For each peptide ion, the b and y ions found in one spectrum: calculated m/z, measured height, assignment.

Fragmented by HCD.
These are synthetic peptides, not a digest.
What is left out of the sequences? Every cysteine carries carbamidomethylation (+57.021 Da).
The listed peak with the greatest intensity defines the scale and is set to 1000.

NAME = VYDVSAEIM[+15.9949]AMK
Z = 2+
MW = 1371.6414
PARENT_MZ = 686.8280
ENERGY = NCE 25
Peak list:
- "147.113","95" (y1)
- "263.139","359" (b2)
- "349.190","87" (y3)
- "378.166","693" (b3)
- "477.234","106" (b4)
- "496.226","82" (y4)
- "609.310","68" (y5)
- "637.294","44" (y11++)
- "738.352","156" (y6)
- "809.390","285" (y7)
- "877.430","44" (b8)
- "896.422","1000" (y8)
- "995.490","290" (y9)
- "1110.517","871" (y10)
- "1273.580","119" (y11)

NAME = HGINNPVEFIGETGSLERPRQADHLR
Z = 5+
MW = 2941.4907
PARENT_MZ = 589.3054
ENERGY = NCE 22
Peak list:
- "175.119","5" (y1)
- "195.088","4" (b2)
- "213.135","5" (y3++)
- "268.632","33" (b5++)
- "288.203","3" (y2)
- "308.172","7" (b3)
- "317.159","355" (b6++)
- "366.693","215" (b7++)
- "383.551","3" (y9+++)
- "422.215","24" (b4)
- "425.262","21" (y3)
- "431.214","106" (b8++)
- "504.749","60" (b9++)
- "512.278","14" (y13+++)
- "536.258","428" (b5)
- "540.289","2" (y4)
- "545.961","31" (y14+++)
- "561.291","38" (b10++)
- "574.823","11" (y9++)
- "588.975","105" (y15+++)
- "589.801","194" (b11++)
- "607.982","535" (y16+++)
- "645.677","178" (y17+++)
- "683.345","4" (b19+++)
- "694.699","335" (y18+++)
- "732.379","121" (b7)
- "737.714","1000" (y19+++)
- "739.385","10" (y6)
- "770.737","33" (y20+++)
- "803.087","19" (y21+++)
- "841.102","3" (y22+++)
- "861.421","59" (b8)
- "1008.490","32" (b9)

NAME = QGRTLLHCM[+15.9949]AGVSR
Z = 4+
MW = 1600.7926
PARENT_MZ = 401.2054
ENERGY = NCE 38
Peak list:
- "175.119","773" (y1)
- "181.113","20" (y3++)
- "186.087","18" (b2)
- "262.151","1000" (y2)
- "269.493","26" (b7+++)
- "342.188","29" (b3)
- "361.219","525" (y3)
- "403.735","332" (b7++)
- "418.241","983" (y4)
- "443.236","51" (b4)
- "467.205","52" (y8++)
- "483.751","66" (b8++)
- "489.278","570" (y5)
- "556.320","97" (b5)
- "557.268","46" (b9++)
- "669.404","179" (b6)
- "796.344","39" (y7)
- "806.463","30" (b7)